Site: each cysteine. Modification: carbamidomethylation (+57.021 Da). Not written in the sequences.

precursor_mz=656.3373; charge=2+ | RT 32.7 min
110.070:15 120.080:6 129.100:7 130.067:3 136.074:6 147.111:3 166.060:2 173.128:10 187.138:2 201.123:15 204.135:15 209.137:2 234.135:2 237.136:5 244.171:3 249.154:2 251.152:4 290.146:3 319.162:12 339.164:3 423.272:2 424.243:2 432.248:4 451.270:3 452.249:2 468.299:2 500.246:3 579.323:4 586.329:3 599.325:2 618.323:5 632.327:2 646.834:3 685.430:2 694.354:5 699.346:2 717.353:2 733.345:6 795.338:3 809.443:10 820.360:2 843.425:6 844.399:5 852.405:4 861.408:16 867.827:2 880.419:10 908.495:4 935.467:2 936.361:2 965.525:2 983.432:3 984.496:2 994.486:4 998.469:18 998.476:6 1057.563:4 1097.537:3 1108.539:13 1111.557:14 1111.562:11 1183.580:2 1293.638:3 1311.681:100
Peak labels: y2 = 204.135; b9 = 1108.539; y3 = 319.162; b7 = 880.419; immonium F = 120.080; b6 = 733.345; y4 = 432.248; y5 = 579.323; y1 = 147.111; y10 = 1183.580
Peptide call: KDFLDNFLDGK
Estimated confidence: good
Alternatives: -
Modifications: none | Elemental formula: C60H90N14O19 | Error: +7.1 ppm | Share of listed intensity explained: 17% | Cleavages seen: 6 of 10 | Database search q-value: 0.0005 | Measured neutral mass: 1310.660 Da

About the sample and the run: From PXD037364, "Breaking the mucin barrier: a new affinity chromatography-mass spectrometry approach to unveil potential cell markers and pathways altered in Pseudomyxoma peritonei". The study covers Homo sapiens and Trypanosoma cruzi cruzi. Mucin homogenised, Con A then albumin/IgG depletion columns, acetone precipitation, EasyPep trypsin digestion; nanoLC on TripleTOF 6600+, pooled DDA runs for spectral library, samples by SWATH DIA. Protease: trypsin. Recorded on TripleTOF 6600.